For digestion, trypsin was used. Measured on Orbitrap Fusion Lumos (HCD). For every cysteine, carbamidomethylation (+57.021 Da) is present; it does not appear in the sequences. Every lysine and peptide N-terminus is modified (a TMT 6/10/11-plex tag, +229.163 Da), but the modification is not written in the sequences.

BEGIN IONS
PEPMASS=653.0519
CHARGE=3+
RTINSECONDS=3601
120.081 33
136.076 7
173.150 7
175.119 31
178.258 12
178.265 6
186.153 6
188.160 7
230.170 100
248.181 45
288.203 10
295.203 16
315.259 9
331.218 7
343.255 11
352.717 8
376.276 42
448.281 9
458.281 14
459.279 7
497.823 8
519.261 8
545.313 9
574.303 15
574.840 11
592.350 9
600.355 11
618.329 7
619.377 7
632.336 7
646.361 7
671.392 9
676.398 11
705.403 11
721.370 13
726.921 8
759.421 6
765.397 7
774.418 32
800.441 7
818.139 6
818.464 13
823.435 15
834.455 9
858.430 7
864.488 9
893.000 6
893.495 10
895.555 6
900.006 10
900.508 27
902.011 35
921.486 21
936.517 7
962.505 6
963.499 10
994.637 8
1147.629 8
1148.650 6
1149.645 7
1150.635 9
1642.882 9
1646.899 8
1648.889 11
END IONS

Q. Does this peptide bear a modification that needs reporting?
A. Negative.

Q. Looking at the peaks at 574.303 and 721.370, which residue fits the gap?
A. Observed difference: 147.067. Matching residue: phenylalanine (F). Residue mass: 147.068.

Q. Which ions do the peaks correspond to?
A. {"y1": 376.276, "y4": 994.637, "y4^2": 497.823, "b1": 331.218, "b3": 574.303, "b4": 721.370, "b5": 834.455, "b6": 963.499, "immonium F": 120.081, "intact tag": 230.170}

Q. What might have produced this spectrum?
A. TNEFLENFKK - 99%
Another precursor seems to contribute: LDSTQFVLGSSSEK, charge 3, m/z 652.69; its peaks: b2 458.281, b3 545.313, y3 592.350, b4 646.361, b5 774.418, y6 823.435, b6 921.486, y7 936.517